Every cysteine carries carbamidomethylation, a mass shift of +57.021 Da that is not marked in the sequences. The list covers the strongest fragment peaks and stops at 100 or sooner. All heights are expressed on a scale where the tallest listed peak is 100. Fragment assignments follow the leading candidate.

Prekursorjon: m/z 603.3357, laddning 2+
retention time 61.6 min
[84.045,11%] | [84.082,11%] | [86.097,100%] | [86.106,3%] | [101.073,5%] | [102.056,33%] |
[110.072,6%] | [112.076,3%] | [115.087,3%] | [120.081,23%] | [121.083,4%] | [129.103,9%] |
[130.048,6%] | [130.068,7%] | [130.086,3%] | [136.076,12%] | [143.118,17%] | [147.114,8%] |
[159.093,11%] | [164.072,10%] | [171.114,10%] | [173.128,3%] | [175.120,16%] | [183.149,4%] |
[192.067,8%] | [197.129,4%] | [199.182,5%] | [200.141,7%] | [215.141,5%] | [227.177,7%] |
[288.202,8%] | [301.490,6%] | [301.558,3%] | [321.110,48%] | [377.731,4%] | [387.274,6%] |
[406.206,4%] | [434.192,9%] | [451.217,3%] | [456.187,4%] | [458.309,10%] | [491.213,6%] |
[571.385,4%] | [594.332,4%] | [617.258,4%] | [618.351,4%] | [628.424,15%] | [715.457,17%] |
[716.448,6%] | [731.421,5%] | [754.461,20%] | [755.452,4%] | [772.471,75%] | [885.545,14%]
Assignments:
| m/z | ion |
|---|---|
| 175.120 | y1 |
| 288.202 | y2 |
| 387.274 | y3 |
| 458.309 | y4 |
| 571.385 | y5 |
| 628.424 | y6 |
| 715.457 | y7 |
| 772.471 | y8 |
| 885.545 | y9 |
| 192.067 | b1 |
| 321.110 | b2 |
| 434.192 | b3 |
| 491.213 | b4 |
| 754.461 | y8-H2O |
| 755.452 | y8-NH3 |
| 377.731 | y8-H2O^2 |
| 617.258 | b6-H2O |
| 164.072 | a1 |
| 594.332 | p-H2O^2 |
| 143.118 | int(LG-CO) |
| 171.114 | int(LG) |
| 84.045 | Imm-E-H2O |
| 86.097 | Imm-L/I |
| 102.056 | Imm-E |
| 136.076 | Imm-Y |
Sequences that fit:
- (fo)-YELGSGLAVLR [good]
PTMs: formylation on the N-terminus; Theoretical neutral mass: 1204.6452 Da; Precursor mass error: +9.7 ppm; Share of listed intensity explained: 73%; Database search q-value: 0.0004; Organism: Homo sapiens

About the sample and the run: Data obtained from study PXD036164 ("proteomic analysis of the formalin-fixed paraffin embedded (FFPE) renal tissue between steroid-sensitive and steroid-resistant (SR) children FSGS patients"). The sample derives from Homo sapiens. Sample conditions: material: kidney biopsy, formalin-fixed paraffin-embedded; clinical group: focal segmental glomerulosclerosis (children). The protease used was trypsin. Run on Q Exactive HF, fragmented with HCD.